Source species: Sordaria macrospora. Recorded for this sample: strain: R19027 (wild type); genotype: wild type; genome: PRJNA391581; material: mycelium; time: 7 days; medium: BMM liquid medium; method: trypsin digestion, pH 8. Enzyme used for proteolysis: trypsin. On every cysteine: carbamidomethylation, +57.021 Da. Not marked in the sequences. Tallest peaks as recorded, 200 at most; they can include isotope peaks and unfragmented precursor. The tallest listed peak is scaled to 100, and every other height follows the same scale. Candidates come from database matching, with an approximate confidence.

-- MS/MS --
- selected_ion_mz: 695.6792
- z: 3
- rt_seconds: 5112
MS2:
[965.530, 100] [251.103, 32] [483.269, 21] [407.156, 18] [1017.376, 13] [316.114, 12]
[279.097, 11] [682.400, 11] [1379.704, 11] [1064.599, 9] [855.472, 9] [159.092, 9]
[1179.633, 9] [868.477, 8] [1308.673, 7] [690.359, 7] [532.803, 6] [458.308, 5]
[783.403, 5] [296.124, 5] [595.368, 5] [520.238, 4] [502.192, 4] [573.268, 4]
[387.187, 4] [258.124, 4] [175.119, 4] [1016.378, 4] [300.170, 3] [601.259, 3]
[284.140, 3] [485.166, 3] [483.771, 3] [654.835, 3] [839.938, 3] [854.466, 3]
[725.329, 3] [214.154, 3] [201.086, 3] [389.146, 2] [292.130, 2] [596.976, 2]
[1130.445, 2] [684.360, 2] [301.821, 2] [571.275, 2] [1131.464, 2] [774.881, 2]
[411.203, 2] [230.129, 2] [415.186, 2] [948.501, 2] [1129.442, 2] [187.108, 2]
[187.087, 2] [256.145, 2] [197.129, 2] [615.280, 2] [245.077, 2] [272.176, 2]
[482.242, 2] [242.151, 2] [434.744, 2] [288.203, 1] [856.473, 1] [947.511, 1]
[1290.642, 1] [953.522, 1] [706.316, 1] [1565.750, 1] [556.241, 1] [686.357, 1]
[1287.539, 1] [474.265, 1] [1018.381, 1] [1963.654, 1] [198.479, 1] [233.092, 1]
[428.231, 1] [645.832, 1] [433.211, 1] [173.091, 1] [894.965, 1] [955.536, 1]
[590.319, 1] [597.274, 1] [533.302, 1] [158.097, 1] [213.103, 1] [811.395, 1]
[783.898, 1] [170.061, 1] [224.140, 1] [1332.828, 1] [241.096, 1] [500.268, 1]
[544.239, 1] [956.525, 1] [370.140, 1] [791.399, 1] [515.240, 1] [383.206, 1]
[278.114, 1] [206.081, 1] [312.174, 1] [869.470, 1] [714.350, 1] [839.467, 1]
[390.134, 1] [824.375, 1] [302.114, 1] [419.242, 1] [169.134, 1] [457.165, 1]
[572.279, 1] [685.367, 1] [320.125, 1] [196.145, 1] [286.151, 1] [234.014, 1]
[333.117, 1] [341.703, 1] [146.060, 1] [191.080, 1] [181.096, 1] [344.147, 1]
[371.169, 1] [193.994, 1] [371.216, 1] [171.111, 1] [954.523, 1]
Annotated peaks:
  159.092 immonium W
  169.134 VP-CO internal
  171.111 GL internal
  173.091 AE-CO internal
  175.119 y(1)
  197.129 VP internal
  201.086 AE internal
  214.154 QL-CO internal
  230.129 WA-CO internal
  242.151 QL internal
  245.077 ED internal
  251.103 a(2)
  256.145 PW-CO internal
  258.124 WA internal
  272.176 LW-CO internal
  279.097 b(2)
  284.140 PW internal
  288.203 y(2)
  292.130 YQ internal
  300.170 LW internal
  316.114 AED internal
  341.703 y(6)^2+
  344.147 EDV internal
  371.169 PWS internal
  383.206 VPW internal
  389.146 b(3)-H2O
  407.156 b(3)
  428.231 QLW internal
  434.744 y(7)^2+
  458.308 y(4)
  474.265 y(8)-H2O^2+
  483.269 y(8)^2+
  483.771 y(8)^2+ iso1
  502.192 WAED internal
  520.238 b(4)
  532.803 y(9)^2+
  533.302 y(9)^2+ iso1
  590.319 y(10)^2+
  595.368 y(5)
  645.832 y(11)-H2O^2+
  654.835 y(11)^2+
  682.400 y(6)
  690.359 y(12)^2+
  706.316 b(5)
  774.881 y(13)-NH3^2+
  783.403 y(13)^2+
  783.898 y(13)^2+ iso1
  839.938 y(14)^2+
  868.477 y(7)
  894.965 y(15)-H2O^2+
  948.501 y(8)-NH3
  965.530 y(8)
  1064.599 y(9)
  1179.633 y(10)
  1308.673 y(11)
  1379.704 y(12)
Peptide matches:
- DYQLWAEDVPWSHGLLR | high, 99%
Modifications: none | Calculated monoisotopic mass: 2084.0116 Da | Mass error: +2.0 ppm | Intensity explained: 76% | Backbone bonds with an ion: 14 of 16 | Measured neutral mass: 2084.016 Da